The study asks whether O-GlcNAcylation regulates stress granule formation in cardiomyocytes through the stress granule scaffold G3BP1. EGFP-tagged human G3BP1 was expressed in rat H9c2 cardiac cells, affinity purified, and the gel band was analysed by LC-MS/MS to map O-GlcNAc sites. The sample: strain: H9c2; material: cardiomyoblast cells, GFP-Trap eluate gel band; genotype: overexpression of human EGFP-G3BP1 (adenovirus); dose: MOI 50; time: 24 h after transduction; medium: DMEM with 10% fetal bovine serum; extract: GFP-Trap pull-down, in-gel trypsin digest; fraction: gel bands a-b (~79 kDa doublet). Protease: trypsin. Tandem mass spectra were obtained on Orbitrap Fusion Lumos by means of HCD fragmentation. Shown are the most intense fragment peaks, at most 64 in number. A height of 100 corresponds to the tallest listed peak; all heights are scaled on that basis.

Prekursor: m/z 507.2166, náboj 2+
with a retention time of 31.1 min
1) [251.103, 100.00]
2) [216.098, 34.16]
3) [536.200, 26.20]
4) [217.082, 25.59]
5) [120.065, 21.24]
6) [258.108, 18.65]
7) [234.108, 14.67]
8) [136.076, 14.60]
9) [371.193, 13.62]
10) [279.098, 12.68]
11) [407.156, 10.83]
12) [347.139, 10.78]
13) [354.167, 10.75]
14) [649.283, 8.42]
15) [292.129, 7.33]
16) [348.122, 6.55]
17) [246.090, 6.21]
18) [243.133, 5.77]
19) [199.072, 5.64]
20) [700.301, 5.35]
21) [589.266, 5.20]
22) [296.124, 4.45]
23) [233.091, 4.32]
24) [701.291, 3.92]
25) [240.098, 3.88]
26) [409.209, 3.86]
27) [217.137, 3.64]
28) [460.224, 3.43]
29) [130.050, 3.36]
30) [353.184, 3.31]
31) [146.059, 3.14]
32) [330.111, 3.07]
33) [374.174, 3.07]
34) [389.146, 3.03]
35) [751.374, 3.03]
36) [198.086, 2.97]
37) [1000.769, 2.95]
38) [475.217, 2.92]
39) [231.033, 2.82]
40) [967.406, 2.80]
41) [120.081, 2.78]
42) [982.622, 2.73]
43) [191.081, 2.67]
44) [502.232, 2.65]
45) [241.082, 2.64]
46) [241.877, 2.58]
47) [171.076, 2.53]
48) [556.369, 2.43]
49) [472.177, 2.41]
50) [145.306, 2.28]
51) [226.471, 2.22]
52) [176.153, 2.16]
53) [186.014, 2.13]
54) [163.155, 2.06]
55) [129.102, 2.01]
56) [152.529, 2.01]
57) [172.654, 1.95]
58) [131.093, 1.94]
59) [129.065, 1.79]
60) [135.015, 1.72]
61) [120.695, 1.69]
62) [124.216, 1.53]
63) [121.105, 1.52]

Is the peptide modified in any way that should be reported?
None to report.

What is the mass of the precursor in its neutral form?
1012.419 Da = 2 × (m/z − 1.00728).

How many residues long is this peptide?
A total of 8 residues.

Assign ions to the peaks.
120.065 [y1 +T] | 234.108 [y2 +N] | 279.098 [b2 +DY] | 407.156 [b3 +Q] | 536.200 [b4 +E] | 649.283 [b5 +L] | 216.098 [y2-H2O] | 217.082 [y2-NH3] | 347.139 [y3-H2O] | 348.122 [y3-NH3] | 460.224 [y4-H2O] | 589.266 [y5-H2O] | 389.146 [b3-H2O] | 251.103 [a2] | 240.098 [int. QE-H2O] | 243.133 [int. EL] | 246.090 [int. MN] | 258.108 [int. QE] | 292.129 [int. YQ] | 353.184 [int. QEL-H2O] | 371.193 [int. QEL] | 374.174 [int. ELM] | 502.232 [int. QELM] | 136.076 [Imm-Y]

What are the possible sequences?
DYQELMNT, very strong, 99%

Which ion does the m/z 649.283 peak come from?
m/z 649.283 = b5; the first 5 residues (DYQEL), charge 1+.

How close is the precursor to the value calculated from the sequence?
Against the calculated m/z of 507.2159, the error is +1.5 ppm.